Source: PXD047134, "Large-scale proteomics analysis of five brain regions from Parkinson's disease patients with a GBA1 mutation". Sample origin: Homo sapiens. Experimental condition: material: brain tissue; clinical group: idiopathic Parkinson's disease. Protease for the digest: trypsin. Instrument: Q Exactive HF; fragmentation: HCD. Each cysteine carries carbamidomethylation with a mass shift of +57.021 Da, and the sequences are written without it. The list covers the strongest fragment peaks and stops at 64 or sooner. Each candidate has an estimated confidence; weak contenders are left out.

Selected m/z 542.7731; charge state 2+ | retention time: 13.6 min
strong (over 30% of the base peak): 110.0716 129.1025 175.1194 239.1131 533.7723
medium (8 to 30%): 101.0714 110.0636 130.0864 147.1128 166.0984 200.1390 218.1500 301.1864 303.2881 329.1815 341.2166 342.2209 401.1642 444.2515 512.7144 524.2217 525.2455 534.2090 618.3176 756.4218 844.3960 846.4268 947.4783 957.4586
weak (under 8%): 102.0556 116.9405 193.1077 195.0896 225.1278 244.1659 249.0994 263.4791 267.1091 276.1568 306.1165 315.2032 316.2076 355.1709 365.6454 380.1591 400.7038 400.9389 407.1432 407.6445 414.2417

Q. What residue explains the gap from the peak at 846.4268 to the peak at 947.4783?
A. The observed gap, 101.0515, agrees with the residue mass of threonine (T), 101.0477.

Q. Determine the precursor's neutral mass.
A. Applying (m/z − 1.00728) × 2 yields 1083.532 Da.

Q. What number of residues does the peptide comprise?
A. Number of residues: 10.

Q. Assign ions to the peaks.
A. y1 at 147.1128, y2 at 218.1500, y6 at 618.3176, y8 at 846.4268, y9 at 947.4783, b2 at 239.1131, y1-H2O at 129.1025, y1-NH3 at 130.0864, y2-H2O at 200.1390, y3-NH3 at 329.1815, parent-H2O^2 at 533.7723, imm(Q) at 101.0714, imm(E) at 102.0556, imm(H) at 110.0716

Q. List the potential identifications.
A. {"HTEVSGQQAK": "99%"}

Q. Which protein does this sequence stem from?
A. Tripartite motif-containing protein 46 (TRIM46, Q7Z4K8), residues 301 to 310.